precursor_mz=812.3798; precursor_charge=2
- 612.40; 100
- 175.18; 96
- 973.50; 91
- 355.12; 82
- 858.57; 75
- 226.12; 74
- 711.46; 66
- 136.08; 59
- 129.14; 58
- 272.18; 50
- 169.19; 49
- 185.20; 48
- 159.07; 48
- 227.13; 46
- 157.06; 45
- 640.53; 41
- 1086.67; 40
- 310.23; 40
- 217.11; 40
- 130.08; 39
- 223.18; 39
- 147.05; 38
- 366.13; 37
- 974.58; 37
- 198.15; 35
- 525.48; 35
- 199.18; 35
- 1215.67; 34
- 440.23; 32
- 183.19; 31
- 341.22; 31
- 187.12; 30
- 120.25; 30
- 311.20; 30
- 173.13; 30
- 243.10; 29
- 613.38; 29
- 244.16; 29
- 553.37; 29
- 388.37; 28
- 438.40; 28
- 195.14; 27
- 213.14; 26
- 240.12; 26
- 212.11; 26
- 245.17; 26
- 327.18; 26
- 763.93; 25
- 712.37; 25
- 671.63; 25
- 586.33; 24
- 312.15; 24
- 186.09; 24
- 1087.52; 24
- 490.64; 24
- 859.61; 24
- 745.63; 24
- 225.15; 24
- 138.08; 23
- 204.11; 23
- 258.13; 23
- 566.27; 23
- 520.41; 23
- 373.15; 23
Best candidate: LS[+79.9663]QELDFVSHNVR, 0.99
Modifications: phosphorylation on S2
Elemental formula: C67H107N20O25P
Theoretical neutral mass: 1622.7454 Da
Error: -0.2 ppm
Taxon: Mus musculus
Order not fixed by the main ion series: L1-Q3, N11-V12
Assigned peaks:
175.18	y(1)+
388.37	y(3)+
525.48	y(4)+
612.40	y(5)+
711.46	y(6)+
858.57	y(7)+
973.50	y(8)+
1086.67	y(9)+
1215.67	y(10)+
183.19	b(2)-H3PO4+
440.23	b(4)-H3PO4+
553.37	b(5)-H3PO4+
120.25	immonium F
613.38	y(5)+ 13C
712.37	y(6)+ 13C
859.61	y(7)+ 13C
974.58	y(8)+ 13C
1087.52	y(9)+ 13C

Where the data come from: The sample is from Mus musculus. Mass spectrometer used: Orbitrap Fusion Lumos. MS2 resolution: low (0.5 m/z tolerance).